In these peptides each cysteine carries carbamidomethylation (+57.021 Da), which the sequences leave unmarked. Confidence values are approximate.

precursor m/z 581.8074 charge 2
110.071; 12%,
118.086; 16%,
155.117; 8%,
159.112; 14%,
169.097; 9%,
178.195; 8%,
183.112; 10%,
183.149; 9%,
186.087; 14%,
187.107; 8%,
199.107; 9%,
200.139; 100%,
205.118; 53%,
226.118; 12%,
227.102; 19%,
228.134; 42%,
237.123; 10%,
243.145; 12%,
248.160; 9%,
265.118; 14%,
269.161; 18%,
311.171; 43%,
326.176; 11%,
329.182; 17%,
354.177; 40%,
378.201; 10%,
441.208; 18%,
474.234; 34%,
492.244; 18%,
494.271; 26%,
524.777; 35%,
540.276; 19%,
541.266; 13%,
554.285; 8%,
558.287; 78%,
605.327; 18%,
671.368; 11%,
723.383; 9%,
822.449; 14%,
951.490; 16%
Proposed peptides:
1) NITYLPAGQSV (99%)
Modifications: none
Elemental formula: C52H83N13O17
Explained intensity: 71%
Bonds covered: 6 of 10
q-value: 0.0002
Taxon: Homo sapiens
Measured neutral mass: 1161.600 Da
Peptide ends: one end was not made by the enzyme
Ion assignments:
ion	m/z
y1	118.09
PA internal	169.10
GQ internal	186.09
y2-H2O	187.11
a2	200.14
y2	205.12
PAG internal	226.12
b2	228.13
TY-CO internal	237.12
TY internal	265.12
b3-H2O	311.17
b3	329.18
PAGQ internal	354.18
ITY internal	378.20
PAGQS internal	441.21
b4-H2O	474.23
b4	492.24
y6-H2O	540.28
y6-NH3	541.27
y6	558.29
b5	605.33
y7	671.37

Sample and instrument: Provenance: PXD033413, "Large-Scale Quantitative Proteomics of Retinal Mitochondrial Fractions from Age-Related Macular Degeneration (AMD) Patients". Species of origin: Homo sapiens. Recorded for this sample: material: retinal pigment epithelium, organelle-enriched fraction; clinical group: early AMD (Minnesota Grading System stage 2). Proteins were cut into peptides with trypsin. Which instrument? Orbitrap Fusion Lumos.